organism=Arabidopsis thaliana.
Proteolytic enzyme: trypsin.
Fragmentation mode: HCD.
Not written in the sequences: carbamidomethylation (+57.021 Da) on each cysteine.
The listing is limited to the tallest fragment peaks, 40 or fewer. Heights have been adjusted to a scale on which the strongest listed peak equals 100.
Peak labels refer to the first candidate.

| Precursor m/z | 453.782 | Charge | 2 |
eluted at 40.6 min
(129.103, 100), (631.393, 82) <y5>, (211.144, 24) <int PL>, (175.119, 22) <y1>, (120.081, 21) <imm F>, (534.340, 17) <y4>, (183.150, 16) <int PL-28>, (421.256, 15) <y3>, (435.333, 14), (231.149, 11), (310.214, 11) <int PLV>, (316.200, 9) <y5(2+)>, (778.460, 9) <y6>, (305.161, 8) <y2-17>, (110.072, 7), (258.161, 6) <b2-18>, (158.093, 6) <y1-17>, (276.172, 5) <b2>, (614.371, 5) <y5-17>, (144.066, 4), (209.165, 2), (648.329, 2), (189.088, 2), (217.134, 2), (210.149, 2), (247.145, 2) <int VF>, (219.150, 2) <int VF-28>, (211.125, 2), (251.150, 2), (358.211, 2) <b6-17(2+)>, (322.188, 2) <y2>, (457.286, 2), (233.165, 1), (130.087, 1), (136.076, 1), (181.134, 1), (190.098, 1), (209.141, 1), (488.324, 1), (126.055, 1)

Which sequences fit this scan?
KFPLVFR (99%)

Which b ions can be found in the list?
b2.

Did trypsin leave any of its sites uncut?
n = 1; after K1.